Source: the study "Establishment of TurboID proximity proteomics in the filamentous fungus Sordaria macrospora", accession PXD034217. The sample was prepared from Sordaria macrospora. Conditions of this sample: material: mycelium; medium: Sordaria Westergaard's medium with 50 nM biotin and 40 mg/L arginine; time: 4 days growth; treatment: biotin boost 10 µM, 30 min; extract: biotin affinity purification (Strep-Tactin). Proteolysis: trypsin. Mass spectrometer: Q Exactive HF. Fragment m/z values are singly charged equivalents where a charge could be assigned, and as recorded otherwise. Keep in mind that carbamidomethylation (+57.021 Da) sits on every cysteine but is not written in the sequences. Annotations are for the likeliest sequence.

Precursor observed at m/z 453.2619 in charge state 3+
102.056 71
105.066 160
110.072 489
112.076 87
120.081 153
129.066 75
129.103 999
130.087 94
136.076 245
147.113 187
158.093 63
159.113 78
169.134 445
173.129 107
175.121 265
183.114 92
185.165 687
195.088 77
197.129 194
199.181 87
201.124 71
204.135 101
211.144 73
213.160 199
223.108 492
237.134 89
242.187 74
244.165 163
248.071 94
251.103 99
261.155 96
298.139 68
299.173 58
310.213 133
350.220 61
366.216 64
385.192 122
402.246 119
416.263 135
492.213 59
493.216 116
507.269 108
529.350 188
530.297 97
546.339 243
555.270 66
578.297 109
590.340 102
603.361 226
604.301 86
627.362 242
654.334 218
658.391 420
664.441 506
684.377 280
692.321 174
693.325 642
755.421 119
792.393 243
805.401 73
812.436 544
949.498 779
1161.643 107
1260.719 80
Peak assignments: 175.121 is y1, 402.246 is y3, 530.297 is y4, 627.362 is y5, 684.377 is y6, 755.421 is y7, 812.436 is y8, 949.498 is y9, 1161.643 is y11, 1260.719 is y12, 197.129 is b2, 310.213 is b3, 546.339 is b5, 603.361 is b6, 366.216 is b8^2, 158.093 is y1-NH3, 169.134 is a2, 350.220 is internal IVH, 110.072 is Imm-H
Likeliest peptide: PVIVHGAGPQLNR
Posterior probability: 99%
Alternative assignments: none
Mods: none | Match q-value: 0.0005 | Protein: N-acetyltransferase domain-containing protein (SMACR_01258, A0A8S8ZUM6) | Residues: 112-124